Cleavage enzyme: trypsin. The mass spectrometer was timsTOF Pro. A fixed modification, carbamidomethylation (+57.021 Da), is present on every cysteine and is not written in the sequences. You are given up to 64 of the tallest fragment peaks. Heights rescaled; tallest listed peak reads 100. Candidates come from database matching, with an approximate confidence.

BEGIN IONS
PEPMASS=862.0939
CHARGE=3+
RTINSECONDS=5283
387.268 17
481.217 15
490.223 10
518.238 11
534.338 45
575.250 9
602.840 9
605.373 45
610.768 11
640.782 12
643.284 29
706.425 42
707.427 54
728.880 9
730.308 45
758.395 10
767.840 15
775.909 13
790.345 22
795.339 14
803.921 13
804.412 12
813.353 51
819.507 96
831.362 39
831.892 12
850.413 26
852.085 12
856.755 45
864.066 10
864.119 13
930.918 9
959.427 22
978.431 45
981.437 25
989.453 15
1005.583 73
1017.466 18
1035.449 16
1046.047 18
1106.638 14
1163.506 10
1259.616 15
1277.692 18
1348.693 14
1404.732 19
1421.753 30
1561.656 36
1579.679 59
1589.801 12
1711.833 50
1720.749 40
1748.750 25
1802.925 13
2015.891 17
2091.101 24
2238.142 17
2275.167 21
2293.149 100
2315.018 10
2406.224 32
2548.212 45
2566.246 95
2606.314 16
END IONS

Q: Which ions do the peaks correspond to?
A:
m/z 387.268: y3 +VLR
m/z 534.338: y4 +F
m/z 605.373: y5 +A
m/z 706.425: y6 +T
m/z 819.507: y7 +L
m/z 1005.583: y8 +W
m/z 1106.638: y9 +T
m/z 1277.692: y11 +GN
m/z 1421.753: y13 +GS
m/z 803.921: y15^2 +GQ
m/z 643.284: b6
m/z 730.308: b7 +S
m/z 831.362: b8 +T
m/z 978.431: b9 +F
m/z 1035.449: b10 +G
m/z 518.238: b10^2
m/z 1163.506: b11 +Q
m/z 610.768: b12^2 +G
m/z 1579.679: b16
m/z 790.345: b16^2
m/z 1404.732: y13-NH3
m/z 1589.801: y15-NH3
m/z 813.353: b8-H2O
m/z 1561.656: b16-H2O
m/z 1748.750: b17-NH3
m/z 930.918: b18-H2O^2
m/z 981.437: b19-H2O^2
m/z 1017.466: b20-NH3^2

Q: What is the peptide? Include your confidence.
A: HVDGAYSTFGQGSGNTWLTAFVLR
Probability correct: 0.99

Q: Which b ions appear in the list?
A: b6, b7, b8, b9, b10, b11, b12 and b16.

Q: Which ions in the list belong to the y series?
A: y3, y4, y5, y6, y7, y8, y9, y11, y13 and y15.